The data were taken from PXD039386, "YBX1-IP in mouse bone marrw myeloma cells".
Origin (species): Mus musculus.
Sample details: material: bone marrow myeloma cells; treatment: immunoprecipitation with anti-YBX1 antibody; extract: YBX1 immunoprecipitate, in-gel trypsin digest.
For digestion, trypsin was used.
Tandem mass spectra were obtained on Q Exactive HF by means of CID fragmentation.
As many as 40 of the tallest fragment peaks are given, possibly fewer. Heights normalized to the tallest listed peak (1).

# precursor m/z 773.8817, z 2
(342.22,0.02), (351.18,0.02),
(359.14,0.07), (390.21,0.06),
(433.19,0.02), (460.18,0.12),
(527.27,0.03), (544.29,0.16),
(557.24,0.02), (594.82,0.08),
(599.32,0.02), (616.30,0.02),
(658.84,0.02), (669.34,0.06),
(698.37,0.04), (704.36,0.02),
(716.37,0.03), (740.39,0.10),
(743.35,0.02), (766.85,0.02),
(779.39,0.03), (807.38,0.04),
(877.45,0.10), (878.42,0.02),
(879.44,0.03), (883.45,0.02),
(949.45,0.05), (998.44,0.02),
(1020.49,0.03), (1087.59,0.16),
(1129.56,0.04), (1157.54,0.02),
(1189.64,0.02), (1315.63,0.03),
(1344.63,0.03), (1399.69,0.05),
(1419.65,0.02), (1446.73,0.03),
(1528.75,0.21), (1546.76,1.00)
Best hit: DGWTPLHAAAHWGK
ID confidence: near certain
Modifications: none | Chemical formula: C72H99N21O18 | Bond coverage: 10 of 13 | Protein: Protein phosphatase 1 regulatory subunit 12A (Ppp1r12a, Q9DBR7) | Location: 231-244 | Organism: Mus musculus | Termini: one end was not made by the enzyme
Fragment assignments: 351.18 = int HAAA | 359.14 = b(3) | 390.21 = y(3) | 460.18 = b(4) | 527.27 = y(4) | 544.29 = y(10)++ | 557.24 = b(5) | 594.82 = y(11)++ | 669.34 = y(6) | 716.37 = y(13)++ | 740.39 = y(7) | 779.39 = a(7) | 807.38 = b(7) | 877.45 = y(8) | 878.42 = b(8) | 949.45 = b(9) | 1020.49 = b(10) | 1087.59 = y(10) | 1129.56 = a(11) | 1157.54 = b(11) | 1546.76 = prec